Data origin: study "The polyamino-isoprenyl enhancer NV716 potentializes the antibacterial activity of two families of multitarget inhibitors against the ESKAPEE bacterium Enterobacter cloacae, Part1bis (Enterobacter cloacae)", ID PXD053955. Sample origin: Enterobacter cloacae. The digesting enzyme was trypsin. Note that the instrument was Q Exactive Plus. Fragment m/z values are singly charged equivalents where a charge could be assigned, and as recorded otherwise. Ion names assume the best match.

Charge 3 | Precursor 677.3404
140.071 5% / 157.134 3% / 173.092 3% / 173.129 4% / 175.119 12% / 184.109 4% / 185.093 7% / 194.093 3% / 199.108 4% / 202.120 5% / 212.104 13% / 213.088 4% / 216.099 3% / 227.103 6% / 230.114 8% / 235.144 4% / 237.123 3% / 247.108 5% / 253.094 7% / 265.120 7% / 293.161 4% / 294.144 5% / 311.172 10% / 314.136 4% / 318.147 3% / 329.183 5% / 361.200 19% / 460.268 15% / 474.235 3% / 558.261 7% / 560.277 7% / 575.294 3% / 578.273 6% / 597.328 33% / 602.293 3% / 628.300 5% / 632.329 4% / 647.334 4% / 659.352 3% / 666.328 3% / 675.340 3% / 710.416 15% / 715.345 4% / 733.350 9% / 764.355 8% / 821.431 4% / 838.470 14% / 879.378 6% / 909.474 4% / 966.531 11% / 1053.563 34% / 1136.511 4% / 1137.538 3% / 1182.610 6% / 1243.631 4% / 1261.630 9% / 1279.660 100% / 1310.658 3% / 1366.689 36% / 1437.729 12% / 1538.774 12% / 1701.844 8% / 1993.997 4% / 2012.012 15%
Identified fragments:
internal TA: 173.09
y1: 175.12
internal SP: 185.09
internal PE-CO: 199.11
a2: 202.12
b2-H2O: 212.10
b2-NH3: 213.09
internal SQ: 216.10
internal PE: 227.10
b2: 230.11
internal YT-CO: 237.12
internal YT-H2O: 247.11
internal YT: 265.12
b3-H2O: 311.17
internal SPE: 314.14
b3: 329.18
y2: 361.20
y3: 460.27
b4-H2O: 474.24
y4: 597.33
y11-NH3^2+: 675.34
y5: 710.42
b7-H2O: 733.35
y6: 838.47
y7: 966.53
y8: 1053.56
y9: 1182.61
y10: 1279.66
y11: 1366.69
y12: 1437.73
y13: 1538.77
y14: 1701.84
Putative peptide: QTVYTASPESQQIHVWR (confidence 99%)
PTMs: none
Formula: C90H136N26O28
Theoretical neutral mass: 2029.0017 Da
Bonds covered: 15 of 16
Protein match: 6-phosphogluconolactonase (pgl, A0AB37VKR2)
Location: 3-19
Measured neutral mass: 2028.999 Da